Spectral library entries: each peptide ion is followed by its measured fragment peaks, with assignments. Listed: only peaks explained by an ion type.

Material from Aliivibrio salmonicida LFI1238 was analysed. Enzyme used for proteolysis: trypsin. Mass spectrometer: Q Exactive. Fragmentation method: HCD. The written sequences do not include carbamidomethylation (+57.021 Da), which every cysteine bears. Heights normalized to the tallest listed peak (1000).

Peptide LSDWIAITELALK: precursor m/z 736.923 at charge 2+
- 129.102,215 [y1-18]
- 130.086,94 [y1-17]
- 147.113,242 [y1]
- 157.134,90 [int(IA-28)]
- 159.092,972 [W immonium]
- 173.129,295 [a2]
- 183.113,121 [b2-18]
- 185.129,130 [int(IA)]
- 201.123,220 [b2]
- 215.139,62 [int(IT)]
- 231.098,116 [int(TE)]
- 260.197,186 [y2]
- 272.176,222 [int(WI-28)]
- 274.118,332 [int(DW-28)]
- 298.140,380 [b3-18]
- 300.171,115 [int(WI)]
- 302.114,367 [int(DW)]
- 316.150,602 [b3]
- 326.170,60 [int(ITE-18)]
- 331.234,228 [y3]
- 344.182,170 [int(ITE)]
- 371.135,95 [int(SDW-18)]
- 389.145,305 [int(SDW)]
- 415.197,79 [int(DWI)]
- 415.219,266 [int(AITE)]
- 444.318,199 [y4]
- 474.235,450 [a4]
- 484.220,65 [b4-18]
- 502.230,294 [b4]
- 573.361,111 [y5]
- 587.319,76 [a5]
- 615.314,71 [b5]
- 674.408,329 [y6]
- 686.347,58 [b6]
- 787.492,303 [y7]
- 858.529,1000 [y8]
- 971.614,384 [y9]
- 1157.694,55 [y10]
- 1158.698,55 [y10 iso1]
Estimated confidence: confident, 99%

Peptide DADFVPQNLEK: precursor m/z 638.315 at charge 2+
- 88.040,74 [a1]
- 101.071,83 [Q immonium]
- 102.055,75 [E immonium]
- 120.081,471 [F immonium]
- 129.102,200 [y1-18]
- 130.086,102 [y1-17]
- 147.113,189 [y1]
- 159.076,406 [a2]
- 187.071,478 [b2]
- 197.129,46 [int(VP)]
- 226.119,178 [int(PQ)]
- 228.134,56 [int(NL)]
- 235.108,202 [int(DF-28)]
- 243.109,147 [int(QN)]
- 258.145,71 [y2-18]
- 263.103,160 [int(DF)]
- 284.088,49 [b3-18]
- 302.098,1000 [b3]
- 340.162,181 [int(PQN)]
- 356.192,85 [int(QNL)]
- 364.700,49 [y6(2+)]
- 421.172,159 [a4]
- 449.167,174 [b4]
- 453.246,110 [int(PQNL)]
- 503.282,87 [y4]
- 582.288,90 [int(PQNLE)]
- 728.393,833 [y6]
- 827.462,101 [y7]
Estimated confidence: confident, 99%

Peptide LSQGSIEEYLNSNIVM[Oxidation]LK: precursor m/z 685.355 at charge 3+
- 147.113,474 [y1]
- 173.129,599 [a2]
- 183.113,231 [b2-18]
- 201.123,529 [b2]
- 260.197,433 [y2]
- 273.120,176 [int(SQG)]
- 315.166,235 [int(LNS)]
- 343.234,356 [y3-64]
- 360.195,203 [int(IVM[Oxidation])]
- 369.176,182 [b4-17]
- 407.232,920 [y3]
- 442.303,413 [y4-64]
- 455.226,228 [b5-18]
- 506.301,1000 [y4]
- 568.309,217 [b6-18]
- 619.385,369 [y5]
- 669.430,176 [y6-64]
- 733.428,354 [y6]
- 756.462,341 [y7-64]
- 820.461,414 [y7]
- 826.393,243 [b8-18]
- 844.403,359 [b8]
- 870.505,533 [y8-64]
- 917.479,369 [y8-17]
- 934.504,965 [y8]
- 989.457,174 [b9-18]
- 1007.470,215 [b9]
- 1047.594,171 [y9]
Estimated confidence: confident, 99%

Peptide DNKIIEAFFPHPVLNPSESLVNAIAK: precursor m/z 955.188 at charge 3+
- 197.128,209 [int(PV)]
- 199.180,147 [int(II-28)]
- 200.139,107 [y2-18]
- 201.123,141 [y2-17]
- 207.124,230 [int(PH-28)]
- 215.139,133 [int(IE-28)]
- 218.150,324 [y2]
- 227.175,180 [int(II)]
- 230.077,159 [b2]
- 235.119,430 [int(PH)]
- 243.134,122 [int(IE)]
- 243.145,96 [int(NK)]
- 310.212,91 [int(PVL)]
- 314.171,118 [int(IEA)]
- 331.234,159 [y3]
- 340.162,258 [b3-18]
- 341.146,325 [b3-17]
- 356.231,141 [int(NKI)]
- 358.172,395 [b3]
- 402.271,116 [y4]
- 424.255,161 [int(PVLN)]
- 453.246,444 [b4-18]
- 471.256,1000 [b4]
- 516.314,223 [y5]
- 584.341,216 [b5]
- 776.442,94 [y15(2+)]
- 776.942,103 [y15(2+) iso1]
- 815.498,90 [y8]
- 893.497,183 [y17(2+)]
- 1076.087,100 [y20(2+)]
- 1076.586,145 [y20(2+) iso1]
- 1128.627,487 [y11]
- 1140.607,143 [y21(2+)]
- 1197.147,247 [y22(2+)]
- 1197.649,457 [y22(2+) iso1]
- 1242.672,202 [y12]
- 1253.694,106 [y23(2+)]
- 1312.673,92 [b11]
- 1313.671,93 [b11 iso1]
- 1355.755,159 [y13]
- 1551.876,455 [y15]
- 1785.988,120 [y17]
Estimated confidence: confident, 99%